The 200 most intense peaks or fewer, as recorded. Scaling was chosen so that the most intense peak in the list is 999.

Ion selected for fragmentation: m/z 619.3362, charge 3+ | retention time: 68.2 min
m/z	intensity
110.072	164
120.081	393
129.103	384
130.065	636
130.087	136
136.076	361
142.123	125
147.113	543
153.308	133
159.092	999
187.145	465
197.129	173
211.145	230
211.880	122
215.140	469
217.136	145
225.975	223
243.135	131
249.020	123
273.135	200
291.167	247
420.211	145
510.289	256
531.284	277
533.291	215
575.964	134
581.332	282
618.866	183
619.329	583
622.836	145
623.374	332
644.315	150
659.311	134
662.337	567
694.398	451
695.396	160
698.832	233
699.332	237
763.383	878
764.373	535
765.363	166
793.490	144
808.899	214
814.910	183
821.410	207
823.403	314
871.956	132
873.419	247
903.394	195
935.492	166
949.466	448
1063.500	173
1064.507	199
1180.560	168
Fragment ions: 159.092 is imm(W); 763.383 is y7+; 619.329 is precursor+++; 662.337 is y6+; 147.113 is y1+; 949.466 is y8+; 129.103 is y1-H2O+; 623.374 is b6+; 581.332 is int(PIAEVA); 291.167 is y3+; 211.145 is b2+; 533.291 is y5+; 1064.507 is y9+ M+1; 814.910 is y15-NH3++; 1063.500 is y9+; 644.315 is y6-H2O+; 420.211 is y4+; 793.490 is b8+; 130.087 is y1-NH3+; 871.956 is y16++
Interpretation: IPIAEVAVNWTEIEGSK 90%
Elemental formula: C84H134N20O27
Calculated monoisotopic mass: 1854.9727 Da
Explained intensity: 46%
Neutral mass: 1854.987 Da
Residues whose order the peaks leave open: I3-V6, A7-V8, G15-S16

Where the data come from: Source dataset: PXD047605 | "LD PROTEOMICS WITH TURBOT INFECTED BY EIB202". Origin (species): Scophthalmus maximus. The sample: material: liver lipid droplets; time: 48 hours post-injection; treatment: PBS injection (control). Digestion was done with trypsin. Acquisition details: instrument Q Exactive HF, fragmentation HCD.